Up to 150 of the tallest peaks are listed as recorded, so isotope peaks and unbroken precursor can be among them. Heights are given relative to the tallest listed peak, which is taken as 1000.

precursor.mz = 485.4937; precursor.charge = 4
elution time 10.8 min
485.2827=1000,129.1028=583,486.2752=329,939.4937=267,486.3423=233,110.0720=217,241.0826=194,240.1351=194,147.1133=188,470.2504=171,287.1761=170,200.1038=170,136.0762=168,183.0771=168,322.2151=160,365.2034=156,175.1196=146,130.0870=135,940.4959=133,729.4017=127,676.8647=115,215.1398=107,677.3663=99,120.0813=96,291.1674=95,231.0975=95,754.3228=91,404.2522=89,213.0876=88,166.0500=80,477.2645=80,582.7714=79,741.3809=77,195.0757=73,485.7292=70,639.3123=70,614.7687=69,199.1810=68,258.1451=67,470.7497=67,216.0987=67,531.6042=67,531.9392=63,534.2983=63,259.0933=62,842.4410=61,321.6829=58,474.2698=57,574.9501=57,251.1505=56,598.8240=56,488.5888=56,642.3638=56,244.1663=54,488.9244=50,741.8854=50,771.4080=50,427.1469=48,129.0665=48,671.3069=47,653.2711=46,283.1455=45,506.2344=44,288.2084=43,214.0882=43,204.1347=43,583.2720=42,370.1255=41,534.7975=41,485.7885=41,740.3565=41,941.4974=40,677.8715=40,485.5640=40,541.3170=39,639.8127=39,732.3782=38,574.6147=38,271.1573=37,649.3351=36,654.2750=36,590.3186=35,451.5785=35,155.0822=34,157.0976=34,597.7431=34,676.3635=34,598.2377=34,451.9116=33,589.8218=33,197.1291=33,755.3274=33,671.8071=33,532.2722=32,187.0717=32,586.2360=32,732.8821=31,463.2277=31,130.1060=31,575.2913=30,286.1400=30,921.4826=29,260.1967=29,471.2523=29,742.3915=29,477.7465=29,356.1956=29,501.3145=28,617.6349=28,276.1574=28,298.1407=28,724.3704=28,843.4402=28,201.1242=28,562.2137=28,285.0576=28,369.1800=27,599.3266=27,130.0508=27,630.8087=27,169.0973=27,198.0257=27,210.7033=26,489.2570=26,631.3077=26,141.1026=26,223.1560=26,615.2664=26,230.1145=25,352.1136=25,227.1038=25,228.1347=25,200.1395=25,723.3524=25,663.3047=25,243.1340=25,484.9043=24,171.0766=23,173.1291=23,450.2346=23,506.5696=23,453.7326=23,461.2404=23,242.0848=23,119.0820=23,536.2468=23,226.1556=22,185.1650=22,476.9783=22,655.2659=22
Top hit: AQEEEGVEKPAETHLSGK
P(correct): 0.99
Close rivals: nothing close
Modifications: none | Molecular formula: C81H131N23O32 | Bond coverage: 14 of 17 | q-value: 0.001 | Organism: Homo sapiens | Observed mass: 1937.946 Da | Peptide ends: one end was not made by the enzyme
Interpreted peaks: 110.0720 (immonium H) | 129.1028 (y1-H2O) | 130.0870 (y1-NH3) | 130.1060 (y1-H2O 13C) | 147.1133 (y1) | 183.0771 (b2-NH3) | 200.1038 (b2) | 204.1347 (y2) | 240.1351 (internal LSG-H2O) | 258.1451 (internal LSG) | 271.1573 (y5++) | 286.1400 (internal EGV) | 291.1674 (y3) | 298.1407 (internal PAE) | 321.6829 (y6++) | 404.2522 (y4) | 451.5785 (y13+++) | 451.9116 (y13+++ 13C) | 461.2404 (y9-H2O++) | 470.2504 (y9++) | 470.7497 (y9++ 13C) | 471.2523 (y9++ 13C2) | 534.2983 (y10++) | 534.7975 (y10++ 13C) | 536.2468 (internal PAETH) | 541.3170 (y5) | 598.8240 (y11++) | 599.3266 (y11++ 13C) | 642.3638 (y6) | 649.3351 (internal PAETHL) | 676.8647 (y13++) | 677.3663 (y13++ 13C) | 677.8715 (y13++ 13C2) | 732.3782 (y14-H2O++) | 732.8821 (y14-H2O++ 13C) | 741.3809 (y14++) | 741.8854 (y14++ 13C) | 742.3915 (y14++ 13C2) | 771.4080 (y7) | 842.4410 (y8) | 843.4402 (y8 13C) | 921.4826 (y9-H2O) | 939.4937 (y9) | 940.4959 (y9 13C) | 941.4974 (y9 13C2)

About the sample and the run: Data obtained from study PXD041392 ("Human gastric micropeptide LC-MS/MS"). Sampled organism(s): Homo sapiens. Proteolysis was carried out with trypsin. Setup: Orbitrap Fusion Lumos, HCD.